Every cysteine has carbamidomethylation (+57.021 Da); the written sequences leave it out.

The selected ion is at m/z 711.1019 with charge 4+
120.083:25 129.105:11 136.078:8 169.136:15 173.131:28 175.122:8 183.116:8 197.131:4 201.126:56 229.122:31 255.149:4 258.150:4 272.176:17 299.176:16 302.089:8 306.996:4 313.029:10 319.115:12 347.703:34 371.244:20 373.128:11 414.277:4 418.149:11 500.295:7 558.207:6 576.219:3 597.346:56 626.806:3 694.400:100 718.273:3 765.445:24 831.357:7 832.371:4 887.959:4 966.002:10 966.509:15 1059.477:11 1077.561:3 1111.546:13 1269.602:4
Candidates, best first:
#1 [+43.0058]-RVELNDGHFMPVLGFGTYAPPEVPR [highly likely]
Precursor error: -10.0 ppm | Matched intensity: 71% | Cleavages seen: 8 of 24 | Source protein: Aldo-keto reductase family 1 member C4 (AKR1C4, P17516) | Position in protein: 7-31 | Observed mass: 2840.378 Da | Residues the ladder does not order: R1-F9, M10-Y18
Fragment assignments: 175.122: y1, 272.176: y2, 371.244: y3, 500.295: y4, 597.346: y5, 299.176: y5++, 694.400: y6, 347.703: y6++, 765.445: y7, 1111.546: b9, 255.149: y2-NH3, 169.136: internal PV-CO, 197.131: internal PV, 201.126: internal VE-CO, 229.122: internal VE, 120.083: imm. F, 136.078: imm. Y

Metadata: The sample was prepared from Homo sapiens. Fragmentation method: HCD.